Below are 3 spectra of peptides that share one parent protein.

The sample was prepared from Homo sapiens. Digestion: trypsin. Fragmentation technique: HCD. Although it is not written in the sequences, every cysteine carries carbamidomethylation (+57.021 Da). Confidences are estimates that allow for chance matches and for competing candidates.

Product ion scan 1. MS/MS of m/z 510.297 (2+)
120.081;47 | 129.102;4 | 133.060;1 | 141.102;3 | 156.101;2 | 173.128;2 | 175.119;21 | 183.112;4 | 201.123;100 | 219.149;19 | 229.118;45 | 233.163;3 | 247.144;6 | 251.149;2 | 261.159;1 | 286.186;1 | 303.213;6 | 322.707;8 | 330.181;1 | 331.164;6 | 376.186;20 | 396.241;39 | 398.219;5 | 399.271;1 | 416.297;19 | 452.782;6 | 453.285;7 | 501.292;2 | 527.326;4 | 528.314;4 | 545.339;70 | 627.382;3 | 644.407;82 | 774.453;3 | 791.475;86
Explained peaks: immonium F 120.081 | y1 175.119 | a2 201.123 | int(FV-CO) 219.149 | b2 229.118 | int(LF-CO) 233.163 | int(FV) 247.144 | int(LF) 261.159 | y2-NH3 286.186 | y2 303.213 | y5²⁺ 322.707 | b3 376.186 | y6²⁺ 396.241 | y3-NH3 399.271 | y3 416.297 | y7²⁺ 452.782 | prec-H2O²⁺ 501.292 | y4-H2O 527.326 | y4-NH3 528.314 | y4 545.339 | y5-NH3 627.382 | y5 644.407 | y6-NH3 774.453 | y6 791.475
Sequence: DLFVELKR (prob. 0.99)

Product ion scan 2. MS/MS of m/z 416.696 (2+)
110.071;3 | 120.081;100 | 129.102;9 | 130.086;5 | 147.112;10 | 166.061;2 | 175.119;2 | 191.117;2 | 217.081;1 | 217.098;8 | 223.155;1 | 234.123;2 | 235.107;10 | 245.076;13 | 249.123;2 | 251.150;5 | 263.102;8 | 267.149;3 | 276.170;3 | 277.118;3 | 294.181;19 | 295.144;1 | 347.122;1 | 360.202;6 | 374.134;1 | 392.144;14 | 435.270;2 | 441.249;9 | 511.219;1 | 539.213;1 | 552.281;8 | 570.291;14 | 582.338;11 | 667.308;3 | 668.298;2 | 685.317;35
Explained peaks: immonium F 120.081 | y1-H2O 129.102 | y1-NH3 130.086 | y1 147.112 | int(DE-CO) 217.081 | a2 235.107 | int(DE) 245.076 | int(EF-CO) 249.123 | b2 263.102 | int(FF-CO) 267.149 | y2-H2O 276.170 | int(EF) 277.118 | y2 294.181 | int(FF) 295.144 | b3-H2O 374.134 | b3 392.144 | y3 441.249 | a4 511.219 | b4 539.213 | y4-H2O 552.281 | y4 570.291 | y5-H2O 667.308 | y5 685.317
Sequence: FDEFFK (prob. 0.99)

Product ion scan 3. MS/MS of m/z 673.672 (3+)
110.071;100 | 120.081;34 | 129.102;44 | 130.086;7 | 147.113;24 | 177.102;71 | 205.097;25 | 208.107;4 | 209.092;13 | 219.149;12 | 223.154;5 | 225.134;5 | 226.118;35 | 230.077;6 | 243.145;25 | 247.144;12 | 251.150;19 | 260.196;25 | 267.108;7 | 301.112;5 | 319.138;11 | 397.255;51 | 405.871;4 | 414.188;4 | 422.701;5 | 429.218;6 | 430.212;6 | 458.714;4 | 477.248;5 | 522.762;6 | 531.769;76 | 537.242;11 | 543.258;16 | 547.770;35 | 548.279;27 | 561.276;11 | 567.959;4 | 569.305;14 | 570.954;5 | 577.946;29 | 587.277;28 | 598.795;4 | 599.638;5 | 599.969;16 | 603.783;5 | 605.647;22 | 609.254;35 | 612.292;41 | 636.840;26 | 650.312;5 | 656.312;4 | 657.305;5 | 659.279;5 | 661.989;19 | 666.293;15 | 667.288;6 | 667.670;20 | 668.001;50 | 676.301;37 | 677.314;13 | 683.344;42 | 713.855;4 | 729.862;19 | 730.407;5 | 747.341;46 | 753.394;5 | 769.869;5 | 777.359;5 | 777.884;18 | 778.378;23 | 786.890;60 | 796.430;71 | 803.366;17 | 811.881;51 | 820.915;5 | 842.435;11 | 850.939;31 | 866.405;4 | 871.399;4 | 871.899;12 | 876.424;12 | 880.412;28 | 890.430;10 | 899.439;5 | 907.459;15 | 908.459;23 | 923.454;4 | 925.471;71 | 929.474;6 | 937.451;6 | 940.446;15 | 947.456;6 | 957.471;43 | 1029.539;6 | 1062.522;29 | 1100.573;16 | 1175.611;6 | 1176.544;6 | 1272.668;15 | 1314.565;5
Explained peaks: immonium H 110.071 | immonium F 120.081 | y1-H2O 129.102 | y1-NH3 130.086 | y1 147.113 | a2 177.102 | b2 205.097 | int(LH-CO) 223.154 | int(ND) 230.077 | int(NK) 243.145 | int(LH) 251.150 | y2 260.196 | int(HE) 267.108 | int(NDA) 301.112 | b3 319.138 | y3 397.255 | b8-NH3²⁺ 414.188 | b8²⁺ 422.701 | b4-H2O 429.218 | b4-NH3 430.212 | int(PLHE) 477.248 | y9-H2O²⁺ 522.762 | y9²⁺ 531.769 | b10²⁺ 547.770 | b5 561.276 | y5 569.305 | b11-NH3²⁺ 603.783 | b11²⁺ 612.292 | y11²⁺ 636.840 | b6-NH3 659.279 | prec-H2O³⁺ 667.670 | prec-NH3³⁺ 668.001 | b6 676.301 | y6 683.344 | y13²⁺ 729.862 | b7 747.341 | y14-H2O²⁺ 777.884 | y14-NH3²⁺ 778.378 | y14²⁺ 786.890 | y7 796.430 | b15-NH3²⁺ 803.366 | b15²⁺ 811.881 | y15-NH3²⁺ 842.435 | y15²⁺ 850.939 | b16-H2O²⁺ 871.399 | b16-NH3²⁺ 871.899 | b16²⁺ 880.412 | y16-NH3²⁺ 899.439 | y8-H2O 907.459 | y8 925.471 | b9-NH3 940.446 | b9 957.471 | y9 1062.522 | y10 1175.611 | y11 1272.668
Sequence: GFNKNDAPLHEINGDHLK (prob. 0.99)

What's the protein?
Glypican-4 (GPC4, O75487).

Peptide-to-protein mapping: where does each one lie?
GFNKNDAPLHEINGDHLK (41-58), FDEFFK (105-110), DLFVELKR (141-148).

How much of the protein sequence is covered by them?
Residue count: 32 covered of 556 total (6%).